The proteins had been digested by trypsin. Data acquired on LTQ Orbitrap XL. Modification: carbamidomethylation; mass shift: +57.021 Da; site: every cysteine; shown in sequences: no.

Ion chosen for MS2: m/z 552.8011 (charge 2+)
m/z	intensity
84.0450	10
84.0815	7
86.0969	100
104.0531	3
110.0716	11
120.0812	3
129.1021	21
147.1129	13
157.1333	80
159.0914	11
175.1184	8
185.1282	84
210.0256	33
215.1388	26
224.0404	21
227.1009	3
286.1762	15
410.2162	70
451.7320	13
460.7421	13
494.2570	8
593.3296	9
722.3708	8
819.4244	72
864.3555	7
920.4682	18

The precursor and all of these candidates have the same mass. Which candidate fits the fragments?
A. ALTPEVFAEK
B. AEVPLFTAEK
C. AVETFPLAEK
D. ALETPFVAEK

Choice A (ALTPEVFAEK).

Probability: 99%
Fragment ions: immonium L/I (86.0969), b2 (185.1282), a2 (157.1333), y7 (819.4244), y7^2 (410.2162), internal-LT (215.1388), y1-H2O (129.1021), y8 (920.4682), b3 (286.1762), y8^2 (460.7421), y1 (147.1129), y8-H2O^2 (451.7320), immonium E-H2O (84.0450), y5 (593.3296), y6 (722.3708), y4 (494.2570), immonium K-NH3 (84.0815), immonium F (120.0812), internal-PE (227.1009)